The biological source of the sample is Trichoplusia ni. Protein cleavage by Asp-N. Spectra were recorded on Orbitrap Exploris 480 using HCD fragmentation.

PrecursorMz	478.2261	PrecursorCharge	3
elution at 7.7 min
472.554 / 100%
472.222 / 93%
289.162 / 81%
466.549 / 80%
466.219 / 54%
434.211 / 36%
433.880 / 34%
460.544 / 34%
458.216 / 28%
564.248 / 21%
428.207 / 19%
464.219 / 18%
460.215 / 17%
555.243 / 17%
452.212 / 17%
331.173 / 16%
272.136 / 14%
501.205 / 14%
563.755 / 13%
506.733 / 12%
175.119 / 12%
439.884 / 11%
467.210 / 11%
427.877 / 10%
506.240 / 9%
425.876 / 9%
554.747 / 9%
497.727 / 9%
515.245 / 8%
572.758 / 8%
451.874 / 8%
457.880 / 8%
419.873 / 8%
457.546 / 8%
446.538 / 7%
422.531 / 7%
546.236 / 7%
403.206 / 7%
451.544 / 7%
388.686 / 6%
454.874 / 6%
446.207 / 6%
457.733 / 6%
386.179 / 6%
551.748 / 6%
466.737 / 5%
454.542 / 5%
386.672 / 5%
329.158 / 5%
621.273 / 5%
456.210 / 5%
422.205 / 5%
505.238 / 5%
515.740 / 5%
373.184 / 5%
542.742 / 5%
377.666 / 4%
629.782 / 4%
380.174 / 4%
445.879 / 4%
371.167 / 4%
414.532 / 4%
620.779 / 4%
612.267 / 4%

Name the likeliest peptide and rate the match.
DNRDRDRTDNR
Reliability: very high, 99%
Runners-up: none

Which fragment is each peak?
y1 = 175.12, y2 = 289.16, y4 = 505.24, y5^2 = 331.17, y6^2 = 388.69, y7^2 = 466.74, y10^3 = 439.88, b3 = 386.18, b4 = 501.21, b5^2 = 329.16, b6^2 = 386.67, b8^2 = 515.25, b9^2 = 572.76, b10^2 = 629.78, y2-NH3 = 272.14, y6-NH3^2 = 380.17, y7-H2O^2 = 457.73, y8-NH3^2 = 515.74, b6-H2O^2 = 377.67, b7-NH3^2 = 456.21, b8-H2O^2 = 506.24, b8-NH3^2 = 506.73, b9-H2O^2 = 563.76, b9-NH3^2 = 564.25, b10-H2O^2 = 620.78, b10-NH3^2 = 621.27, prec-H2O^3 = 472.22, prec-NH3^3 = 472.55, int(DRT) = 373.18